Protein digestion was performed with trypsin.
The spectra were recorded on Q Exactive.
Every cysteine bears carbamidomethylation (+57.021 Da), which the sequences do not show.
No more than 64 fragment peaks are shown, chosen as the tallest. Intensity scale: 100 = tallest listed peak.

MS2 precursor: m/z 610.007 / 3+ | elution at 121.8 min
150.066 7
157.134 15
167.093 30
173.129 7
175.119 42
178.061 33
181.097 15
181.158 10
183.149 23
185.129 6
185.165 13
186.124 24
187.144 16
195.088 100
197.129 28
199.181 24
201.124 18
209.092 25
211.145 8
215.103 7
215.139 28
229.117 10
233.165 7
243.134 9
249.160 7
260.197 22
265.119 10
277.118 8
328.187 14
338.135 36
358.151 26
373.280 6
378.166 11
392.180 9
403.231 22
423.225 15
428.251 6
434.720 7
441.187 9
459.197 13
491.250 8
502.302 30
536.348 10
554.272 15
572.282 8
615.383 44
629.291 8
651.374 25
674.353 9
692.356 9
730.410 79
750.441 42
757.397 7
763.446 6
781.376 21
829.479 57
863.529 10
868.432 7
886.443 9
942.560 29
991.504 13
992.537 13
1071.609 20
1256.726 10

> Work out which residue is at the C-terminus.
Arginine, symbol R.

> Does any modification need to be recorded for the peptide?
No.

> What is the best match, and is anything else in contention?
GHYTIGKEIIEIALDR
Match confidence: confident, 99%

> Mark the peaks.
195.088 (b2) | 829.479 (y7) | 175.119 (y1) | 167.093 (a2) | 942.560 (y8) | 358.151 (b3) | 403.231 (y3) | 1071.609 (y9) | 554.272 (b5-H2O) | 459.197 (b4) | 1256.726 (y11) | 441.187 (b4-H2O) | 886.443 (b8) | 572.282 (b5) | 434.720 (b8-H2O(2+)) | 868.432 (b8-H2O) | 757.397 (b7) | 428.251 (int(IGKE))